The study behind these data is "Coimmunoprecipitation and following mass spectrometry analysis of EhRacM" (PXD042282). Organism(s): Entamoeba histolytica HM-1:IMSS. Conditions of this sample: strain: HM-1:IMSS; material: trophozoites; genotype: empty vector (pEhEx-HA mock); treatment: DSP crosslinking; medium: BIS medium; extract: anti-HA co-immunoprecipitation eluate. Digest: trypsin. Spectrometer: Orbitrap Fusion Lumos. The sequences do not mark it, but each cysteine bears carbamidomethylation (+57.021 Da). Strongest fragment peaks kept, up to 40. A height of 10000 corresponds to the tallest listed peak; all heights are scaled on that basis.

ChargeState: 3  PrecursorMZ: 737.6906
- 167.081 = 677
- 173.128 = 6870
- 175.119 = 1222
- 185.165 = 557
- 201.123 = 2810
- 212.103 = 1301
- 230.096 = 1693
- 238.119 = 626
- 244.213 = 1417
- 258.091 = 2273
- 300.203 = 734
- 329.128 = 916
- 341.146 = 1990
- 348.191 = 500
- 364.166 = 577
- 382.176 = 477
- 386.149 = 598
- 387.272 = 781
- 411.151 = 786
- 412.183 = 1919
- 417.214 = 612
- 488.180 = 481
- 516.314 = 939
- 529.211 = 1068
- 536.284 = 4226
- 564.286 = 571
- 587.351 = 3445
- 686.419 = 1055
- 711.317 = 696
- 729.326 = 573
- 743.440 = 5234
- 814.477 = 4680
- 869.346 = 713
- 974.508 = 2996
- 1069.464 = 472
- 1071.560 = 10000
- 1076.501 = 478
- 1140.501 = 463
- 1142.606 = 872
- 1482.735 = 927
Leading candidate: SIFSFM(ox)PNEAPCAGVAEVLR
Match confidence: secure
Theoretical neutral mass: 2210.0500 Da | Organism: Entamoeba histolytica
Peak annotations:
- 167.081 = 677 (?)
- 173.128 = 6870 (a2)
- 175.119 = 1222 (y1)
- 185.165 = 557 (?)
- 201.123 = 2810 (b2)
- 212.103 = 1301 (int(PN))
- 230.096 = 1693 (int(PC-CO))
- 238.119 = 626 (?)
- 244.213 = 1417 (?)
- 258.091 = 2273 (int(PC))
- 300.203 = 734 (?)
- 329.128 = 916 (int(APC))
- 341.146 = 1990 (int(PNE))
- 348.191 = 500 (b3)
- 364.166 = 577 (int(FSF-H2O))
- 382.176 = 477 (int(FSF))
- 386.149 = 598 (int(PCAG))
- 387.272 = 781 (y3)
- 411.151 = 786 (?)
- 412.183 = 1919 (int(PNEA))
- 417.214 = 612 (b4-H2O)
- 488.180 = 481 (int(M(ox)PNE))
- 516.314 = 939 (y4)
- 529.211 = 1068 (int(FSFM(ox)))
- 536.284 = 4226 (y10^2)
- 564.286 = 571 (b5-H2O)
- 587.351 = 3445 (y5)
- 686.419 = 1055 (y6)
- 711.317 = 696 (b6-H2O)
- 729.326 = 573 (b6)
- 743.440 = 5234 (y7)
- 814.477 = 4680 (y8)
- 869.346 = 713 (?)
- 974.508 = 2996 (y9)
- 1069.464 = 472 (b9)
- 1071.560 = 10000 (y10)
- 1076.501 = 478 (b10-CH4SO)
- 1140.501 = 463 (b10)
- 1142.606 = 872 (y11)
- 1482.735 = 927 (y14)